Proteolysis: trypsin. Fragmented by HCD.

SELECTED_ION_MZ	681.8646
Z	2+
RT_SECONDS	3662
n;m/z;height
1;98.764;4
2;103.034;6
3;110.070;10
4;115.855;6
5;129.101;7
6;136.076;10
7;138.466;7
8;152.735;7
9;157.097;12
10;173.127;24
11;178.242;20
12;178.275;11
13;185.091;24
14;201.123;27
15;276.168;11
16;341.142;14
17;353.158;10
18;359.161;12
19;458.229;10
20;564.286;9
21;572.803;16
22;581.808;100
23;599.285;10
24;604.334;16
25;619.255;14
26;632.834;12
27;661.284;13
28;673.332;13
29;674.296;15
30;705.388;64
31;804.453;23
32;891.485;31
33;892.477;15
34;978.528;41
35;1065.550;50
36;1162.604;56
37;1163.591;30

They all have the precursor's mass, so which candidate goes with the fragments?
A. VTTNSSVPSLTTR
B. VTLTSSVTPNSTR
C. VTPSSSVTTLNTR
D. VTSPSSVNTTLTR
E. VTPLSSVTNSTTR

VTPSSSVTTLNTR, labeled C. Matched fragment ions of the b and y series: 4 for A, 4 for B, 10 for C, 8 for D and 5 for E.

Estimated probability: 99%
Peak annotations: [(157.097, "internal PS-CO"), (173.127, "a2"), (185.091, "internal PS"), (201.123, "b2"), (276.168, "y2"), (572.803, "y11-H2O(2+)"), (581.808, "y11(2+)"), (604.334, "y5"), (705.388, "y6"), (804.453, "y7"), (891.485, "y8"), (978.528, "y9"), (1065.550, "y10"), (1162.604, "y11")]